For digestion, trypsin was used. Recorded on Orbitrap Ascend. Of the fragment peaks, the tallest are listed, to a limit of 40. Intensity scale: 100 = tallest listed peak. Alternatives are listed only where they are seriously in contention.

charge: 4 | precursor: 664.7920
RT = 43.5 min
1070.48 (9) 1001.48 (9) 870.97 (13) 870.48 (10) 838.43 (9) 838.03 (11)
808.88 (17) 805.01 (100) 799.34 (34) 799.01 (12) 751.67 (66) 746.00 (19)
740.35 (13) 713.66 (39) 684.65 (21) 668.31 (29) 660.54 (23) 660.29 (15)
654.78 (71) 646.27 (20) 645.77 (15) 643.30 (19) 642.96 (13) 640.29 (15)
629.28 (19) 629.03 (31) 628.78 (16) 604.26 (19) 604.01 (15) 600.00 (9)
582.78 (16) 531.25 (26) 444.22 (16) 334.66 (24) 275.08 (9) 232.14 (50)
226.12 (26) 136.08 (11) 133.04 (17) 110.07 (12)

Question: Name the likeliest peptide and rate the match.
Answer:
- GSVC[+57.0215]NSSNSFHSLN[+0.9840]YYGIHSPDGR (confidence 98%)

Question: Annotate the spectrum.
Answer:
232.14	y2
444.22	y4
531.25	y5
668.31	y6
334.66	y6++
1001.48	y9
582.78	y10++
640.29	y11++
740.35	y13++
808.88	y14++
684.65	y18+++
713.66	y19+++
751.67	y20+++
805.01	y21+++
604.01	y21++++
838.03	y22+++
628.78	y22++++
226.12	b3-H2O
660.29	precursor-H2O++++
660.54	precursor-NH3++++
275.08	int. C[+57.0215]N
110.07	imm H
133.04	imm C(cam)
136.08	imm Y
604.26	y21++++ isotope
629.03	y22++++ isotope
629.28	y22++++ 2nd isotope